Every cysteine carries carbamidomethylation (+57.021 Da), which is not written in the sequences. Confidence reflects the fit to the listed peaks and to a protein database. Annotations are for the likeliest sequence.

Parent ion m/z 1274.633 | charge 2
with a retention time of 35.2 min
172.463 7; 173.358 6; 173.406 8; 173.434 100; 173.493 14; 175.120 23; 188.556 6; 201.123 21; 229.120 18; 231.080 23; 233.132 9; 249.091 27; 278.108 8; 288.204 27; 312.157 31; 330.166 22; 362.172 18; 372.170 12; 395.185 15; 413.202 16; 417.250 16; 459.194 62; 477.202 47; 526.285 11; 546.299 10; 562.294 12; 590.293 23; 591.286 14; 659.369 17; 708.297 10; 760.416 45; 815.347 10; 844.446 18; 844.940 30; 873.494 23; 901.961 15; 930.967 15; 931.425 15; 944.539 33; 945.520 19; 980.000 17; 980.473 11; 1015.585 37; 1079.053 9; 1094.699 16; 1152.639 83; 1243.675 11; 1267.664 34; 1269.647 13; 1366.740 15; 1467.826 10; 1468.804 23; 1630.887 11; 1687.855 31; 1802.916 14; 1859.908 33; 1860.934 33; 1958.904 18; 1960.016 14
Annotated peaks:
* 175.120 = y1 +R
* 288.204 = y2 +L
* 417.250 = y3 +E
* 546.299 = y4 +E
* 659.369 = y5 +L
* 760.416 = y6 +T
* 873.494 = y7 +I
* 944.539 = y8 +A
* 1015.585 = y9 +A
* 1152.639 = y10 +H
* 1267.664 = y11 +D
* 1366.740 = y12 +V
* 1687.855 = y15 +GYT
* 844.446 = y15²⁺
* 1802.916 = y16 +N[+0.9840]
* 901.961 = y16²⁺
* 1859.908 = y17 +G
* 980.000 = y18²⁺ +V
* 229.120 = b2 +DI
* 330.166 = b3 +T
* 477.202 = b4 +M[+15.9949]
* 590.293 = b5 +I
* 312.157 = b3-H2O
* 413.202 = b4-CH4SO
* 459.194 = b4-H2O
* 526.285 = b5-CH4SO
* 201.123 = a2
* 562.294 = a5
* 231.080 = internal TM[+15.9949]-H2O
* 249.091 = internal TM[+15.9949]
Shortlist:
- DITM[+15.9949]IVGN[+0.9840]GYTVDHAAITLEELR: almost certain
Elemental formula: C110H178N28O39S; Calculated monoisotopic mass: 2547.2527 Da; Matched intensity: 62%; Bonds covered: 19 of 22; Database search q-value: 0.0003; Measured neutral mass: 2547.251 Da; Order not shown by the fragments: D1-I2, G9-T11

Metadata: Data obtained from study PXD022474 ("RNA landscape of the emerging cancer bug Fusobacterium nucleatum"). The sample originates from Fusobacterium nucleatum subsp. nucleatum ATCC 23726. Proteins were digested with trypsin. The spectra come from Orbitrap Fusion, and fragmentation was by HCD.